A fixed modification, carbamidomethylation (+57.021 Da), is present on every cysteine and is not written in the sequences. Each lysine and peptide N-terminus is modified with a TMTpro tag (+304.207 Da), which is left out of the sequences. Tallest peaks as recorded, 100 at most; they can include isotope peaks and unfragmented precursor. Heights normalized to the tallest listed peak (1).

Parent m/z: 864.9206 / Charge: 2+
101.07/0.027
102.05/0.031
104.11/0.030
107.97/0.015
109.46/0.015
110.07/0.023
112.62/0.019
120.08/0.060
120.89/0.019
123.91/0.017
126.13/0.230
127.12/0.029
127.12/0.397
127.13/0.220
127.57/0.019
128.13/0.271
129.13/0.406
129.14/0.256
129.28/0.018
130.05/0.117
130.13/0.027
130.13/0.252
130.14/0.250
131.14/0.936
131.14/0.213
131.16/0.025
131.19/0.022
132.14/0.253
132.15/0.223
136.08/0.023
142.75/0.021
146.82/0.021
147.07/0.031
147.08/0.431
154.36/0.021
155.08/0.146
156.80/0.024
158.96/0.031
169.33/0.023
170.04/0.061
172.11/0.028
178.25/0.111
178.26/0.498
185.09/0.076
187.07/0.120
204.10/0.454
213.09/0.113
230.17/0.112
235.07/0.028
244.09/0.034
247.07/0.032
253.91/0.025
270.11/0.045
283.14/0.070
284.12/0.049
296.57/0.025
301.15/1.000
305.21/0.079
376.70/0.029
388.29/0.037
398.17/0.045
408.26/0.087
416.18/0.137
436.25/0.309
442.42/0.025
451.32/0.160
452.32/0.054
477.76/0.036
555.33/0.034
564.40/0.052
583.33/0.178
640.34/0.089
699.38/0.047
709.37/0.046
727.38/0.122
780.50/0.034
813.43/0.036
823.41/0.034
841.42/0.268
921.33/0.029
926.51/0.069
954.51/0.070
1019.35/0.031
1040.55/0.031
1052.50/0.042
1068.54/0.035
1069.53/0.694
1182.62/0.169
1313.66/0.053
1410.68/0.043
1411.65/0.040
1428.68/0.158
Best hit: MFGSNLDLMDPGQ
ID confidence: confident, 99%
Elemental formula: C68[13C]7H118N16[15N]2O24S2; Matched intensity: 82%; Protein: cAMP-dependent protein kinase type II-alpha regulatory subunit (Prkar2a, P12367); Position in protein: 389-401; Organism: Mus musculus; Residues the ladder does not order: none
Identified fragments: 101.07 [imm Q], 120.08 [imm F], 126.13 [tag reporter], 127.12 [tag reporter], 127.12 [tag reporter], 127.13 [tag reporter], 128.13 [tag reporter], 129.13 [tag reporter], 129.14 [tag reporter], 130.13 [tag reporter], 130.13 [tag reporter], 130.14 [tag reporter], 131.14 [tag reporter], 131.14 [tag reporter], 132.14 [tag reporter], 132.15 [tag reporter], 147.08 [y1], 155.08 [internal PG], 185.09 [internal DP-CO], 187.07 [y2-NH3], 204.10 [y2], 213.09 [internal DP], 247.07 [internal MD], 270.11 [internal DPG], 283.14 [y3-H2O], 284.12 [y3-NH3], 301.15 [y3], 305.21 [intact tag], 398.17 [y4-H2O], 408.26 [a1], 416.18 [y4], 436.25 [b1], 555.33 [a2], 583.33 [b2], 640.34 [b3], 699.38 [a4], 709.37 [b4-H2O], 727.38 [b4], 813.43 [a5], 823.41 [b5-H2O], 841.42 [b5], 926.51 [a6], 954.51 [b6], 1052.50 [b7-NH3], 1069.53 [b7], 1182.62 [b8], 1313.66 [b9], 1410.68 [b10-H2O], 1411.65 [b10-NH3], 1428.68 [b10]

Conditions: Sample source (organism): Mus musculus. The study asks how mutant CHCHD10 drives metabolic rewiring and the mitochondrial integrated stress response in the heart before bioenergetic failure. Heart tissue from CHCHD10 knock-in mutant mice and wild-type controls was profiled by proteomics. Conditions of this sample: material: heart. Enzyme: trypsin. Which instrument and fragmentation? Orbitrap Fusion Lumos and HCD.